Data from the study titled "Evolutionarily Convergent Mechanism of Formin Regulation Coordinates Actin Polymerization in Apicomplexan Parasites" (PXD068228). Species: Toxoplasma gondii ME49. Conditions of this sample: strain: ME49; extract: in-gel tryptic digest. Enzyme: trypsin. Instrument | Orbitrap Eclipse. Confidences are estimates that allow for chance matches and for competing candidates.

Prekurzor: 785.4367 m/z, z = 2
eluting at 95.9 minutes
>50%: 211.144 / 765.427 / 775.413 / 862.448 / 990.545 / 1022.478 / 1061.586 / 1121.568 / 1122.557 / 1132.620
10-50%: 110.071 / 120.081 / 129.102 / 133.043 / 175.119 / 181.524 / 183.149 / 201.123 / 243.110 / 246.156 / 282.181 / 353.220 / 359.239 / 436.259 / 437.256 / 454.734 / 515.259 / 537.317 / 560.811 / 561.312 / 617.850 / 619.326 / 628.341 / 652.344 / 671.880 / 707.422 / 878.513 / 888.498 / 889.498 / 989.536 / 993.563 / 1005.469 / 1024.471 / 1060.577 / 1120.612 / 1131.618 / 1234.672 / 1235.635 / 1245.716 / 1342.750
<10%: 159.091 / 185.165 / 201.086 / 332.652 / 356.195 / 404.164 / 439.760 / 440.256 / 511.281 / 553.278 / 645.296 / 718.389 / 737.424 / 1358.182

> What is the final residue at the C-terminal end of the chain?
Arginine, R.

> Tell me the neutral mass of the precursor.
1568.859 Da; that is (m/z − 1.00728) times 2.

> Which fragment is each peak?
120.081: imm(F), 175.119: y1, 201.123: a2, 246.156: y2, 282.181: internal PLA, 353.220: internal PLAA, 515.259: y5, 628.341: y6, 775.413: y7, 888.498: y8, 989.536: y9, 1060.577: y10, 1131.618: y11

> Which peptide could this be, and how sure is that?
- EVPLAATLFIPGDAR [near certain, 99%]